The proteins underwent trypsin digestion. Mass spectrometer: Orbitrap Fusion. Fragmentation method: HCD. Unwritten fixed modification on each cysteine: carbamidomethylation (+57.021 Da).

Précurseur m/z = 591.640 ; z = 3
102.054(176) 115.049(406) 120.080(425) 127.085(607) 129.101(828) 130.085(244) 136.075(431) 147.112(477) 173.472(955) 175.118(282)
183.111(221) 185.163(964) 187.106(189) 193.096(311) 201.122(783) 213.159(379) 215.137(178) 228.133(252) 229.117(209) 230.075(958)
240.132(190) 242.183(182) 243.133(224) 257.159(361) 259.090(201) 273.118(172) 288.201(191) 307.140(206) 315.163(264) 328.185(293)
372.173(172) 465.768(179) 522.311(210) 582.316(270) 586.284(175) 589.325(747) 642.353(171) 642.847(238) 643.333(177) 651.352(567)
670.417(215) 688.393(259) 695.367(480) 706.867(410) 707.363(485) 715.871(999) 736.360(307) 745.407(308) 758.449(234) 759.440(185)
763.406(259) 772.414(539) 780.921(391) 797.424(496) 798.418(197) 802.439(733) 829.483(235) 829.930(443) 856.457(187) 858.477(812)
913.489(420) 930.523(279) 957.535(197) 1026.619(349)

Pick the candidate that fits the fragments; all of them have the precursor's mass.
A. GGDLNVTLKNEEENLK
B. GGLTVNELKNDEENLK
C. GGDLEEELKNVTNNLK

C

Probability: 0.99
Ion assignments:
- imm E, 102.05
- b2, 115.05
- y1-H2O, 129.10
- y1-NH3, 130.09
- y1, 147.11
- b3, 230.08
- y2-H2O, 242.18
- NVT internal, 315.16
- LEE internal, 372.17
- y8(2+), 465.77
- y9(2+), 522.31
- y5, 589.33
- y11(2+), 651.35
- y6, 688.39
- y12-H2O(2+), 706.87
- y12-NH3(2+), 707.36
- y12(2+), 715.87
- y13-H2O(2+), 763.41
- y13(2+), 772.41
- y7, 802.44
- y14(2+), 829.93
- y8, 930.52